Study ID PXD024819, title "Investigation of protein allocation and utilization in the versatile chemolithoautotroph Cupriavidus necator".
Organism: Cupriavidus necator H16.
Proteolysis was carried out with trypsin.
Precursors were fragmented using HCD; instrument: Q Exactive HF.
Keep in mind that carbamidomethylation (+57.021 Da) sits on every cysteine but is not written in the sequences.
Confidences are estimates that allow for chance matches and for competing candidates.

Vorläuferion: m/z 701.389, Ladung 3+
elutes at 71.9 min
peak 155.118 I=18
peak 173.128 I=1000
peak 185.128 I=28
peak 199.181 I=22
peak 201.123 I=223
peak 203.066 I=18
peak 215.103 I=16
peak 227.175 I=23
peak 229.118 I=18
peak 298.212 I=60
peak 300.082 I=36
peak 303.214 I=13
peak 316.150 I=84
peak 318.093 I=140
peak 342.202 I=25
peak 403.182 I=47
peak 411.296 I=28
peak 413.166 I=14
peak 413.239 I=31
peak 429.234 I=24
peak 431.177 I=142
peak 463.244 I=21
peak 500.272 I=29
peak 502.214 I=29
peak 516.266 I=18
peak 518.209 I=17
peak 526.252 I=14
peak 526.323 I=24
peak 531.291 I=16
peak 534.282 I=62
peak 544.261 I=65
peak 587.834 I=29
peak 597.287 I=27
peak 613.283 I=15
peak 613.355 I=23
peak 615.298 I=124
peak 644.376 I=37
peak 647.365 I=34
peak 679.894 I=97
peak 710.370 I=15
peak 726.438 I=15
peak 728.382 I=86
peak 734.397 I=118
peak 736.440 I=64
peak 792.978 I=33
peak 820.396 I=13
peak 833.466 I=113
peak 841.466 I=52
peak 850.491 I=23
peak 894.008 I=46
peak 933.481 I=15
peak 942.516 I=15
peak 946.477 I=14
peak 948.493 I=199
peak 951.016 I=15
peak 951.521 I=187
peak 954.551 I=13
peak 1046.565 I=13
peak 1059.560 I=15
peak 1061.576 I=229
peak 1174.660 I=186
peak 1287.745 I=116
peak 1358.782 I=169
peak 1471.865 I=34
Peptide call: TVDSDLIALLLDVSIACRK
ID confidence: 0.99
PTMs: only the fixed ones | Monoisotopic mass: 2101.1453 Da | Intensity explained: 85% | From protein: fructose-bisphosphatase (PHG027, Q7WXT9) | Measured neutral mass: 2101.145 Da
Peak annotations:
173.13	a2
1061.58	y9
201.12	b2
948.49	y8
951.52	y17^2+
1174.66	y10
1358.78	y12
431.18	int(DSDL)
318.09	int(DSD)
734.40	y6
1287.75	y11
833.47	y7
679.89	y12^2+
316.15	b3
736.44	y13^2+
534.28	y4
298.21	int(LIA)
403.18	b4
894.01	y16^2+
644.38	y11^2+
300.08	int(DSD-H2O)
1471.87	y13
647.37	y5
792.98	y14^2+
413.24	int(DLIA)
587.83	y10^2+
185.13	int(IA)
411.30	int(LIAL)
342.20	int(DLI)
429.23	int(SDLI)
850.49	y15^2+
227.18	int(LI)
199.18	int(LI-CO)
463.24	y3
203.07	int(DS)
229.12	int(DL)
518.21	b5
215.10	int(VD)
531.29	y9^2+
613.28	b6-H2O
942.52	y17-H2O^2+
303.21	y2